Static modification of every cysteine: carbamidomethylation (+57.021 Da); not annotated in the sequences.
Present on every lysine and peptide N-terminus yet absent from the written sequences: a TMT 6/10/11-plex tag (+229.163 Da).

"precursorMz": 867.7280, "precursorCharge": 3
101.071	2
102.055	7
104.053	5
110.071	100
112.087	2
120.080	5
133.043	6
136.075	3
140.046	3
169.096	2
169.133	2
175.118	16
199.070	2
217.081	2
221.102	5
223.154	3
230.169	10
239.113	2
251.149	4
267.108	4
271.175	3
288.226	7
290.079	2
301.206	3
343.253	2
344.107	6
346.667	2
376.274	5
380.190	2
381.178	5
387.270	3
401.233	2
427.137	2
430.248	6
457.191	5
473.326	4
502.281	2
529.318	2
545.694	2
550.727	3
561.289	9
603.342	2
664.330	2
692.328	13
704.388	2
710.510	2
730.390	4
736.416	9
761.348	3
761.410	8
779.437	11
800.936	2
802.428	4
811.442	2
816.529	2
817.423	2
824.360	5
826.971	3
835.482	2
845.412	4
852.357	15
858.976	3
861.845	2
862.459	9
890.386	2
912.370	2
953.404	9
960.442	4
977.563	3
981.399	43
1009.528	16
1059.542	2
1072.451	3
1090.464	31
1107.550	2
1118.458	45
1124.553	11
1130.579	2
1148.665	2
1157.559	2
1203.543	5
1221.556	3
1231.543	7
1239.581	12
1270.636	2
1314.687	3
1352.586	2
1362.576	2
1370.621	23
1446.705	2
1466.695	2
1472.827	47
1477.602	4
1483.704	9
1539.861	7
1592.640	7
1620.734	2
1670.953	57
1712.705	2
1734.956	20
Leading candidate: AEMMCEHLMN(+0.98)DFTGTSEVLR
Reliability: very high
Chemical formula: C105[13C]4H174N27[15N]O37S4; Error: +1.5 ppm; Share of listed intensity explained: 63%; Bond coverage: 17 of 19; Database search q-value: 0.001; Organism: Nematostella vectensis; Observed mass: 2600.162 Da; Order not shown by the fragments: S16-E17, V18-L19
Interpreted peaks: 102.055 immonium E | 104.053 immonium M | 110.071 immonium H | 112.087 immonium R-17 | 120.080 immonium F | 133.043 immonium C(cam) | 175.118 y1 | 199.070 internal SE-18 | 217.081 internal SE | 223.154 internal HL-28 | 230.169 intact tag | 239.113 internal EH-28 | 251.149 internal HL | 267.108 internal EH | 271.175 y2-17 | 290.079 internal CE | 301.206 b1 | 380.190 internal EHL | 387.270 y3 | 427.137 internal CEH | 430.248 b2 | 550.727 b7-18^2 | 561.289 b3 | 603.342 y5 | 664.330 a4 | 692.328 b4 | 704.388 y6 | 761.410 y7 | 824.360 a5 | 852.357 b5 | 861.845 b12-17^2 | 862.459 y8 | 912.370 b13-17^2 | 953.404 a6 | 981.399 b6 | 1009.528 y9 | 1090.464 a7 | 1118.458 b7 | 1124.553 y10 | 1203.543 a8 | 1231.543 b8 | 1239.581 y11 | 1362.576 b9 | 1370.621 y12 | 1477.602 b10 | 1483.704 y13 | 1592.640 b11

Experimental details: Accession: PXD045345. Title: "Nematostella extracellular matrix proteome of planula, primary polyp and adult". Taxon: Nematostella vectensis. Conditions of this sample: material: decellularized mesoglea (extracellular matrix). The proteins had been digested by trypsin. MS instrument: Q Exactive.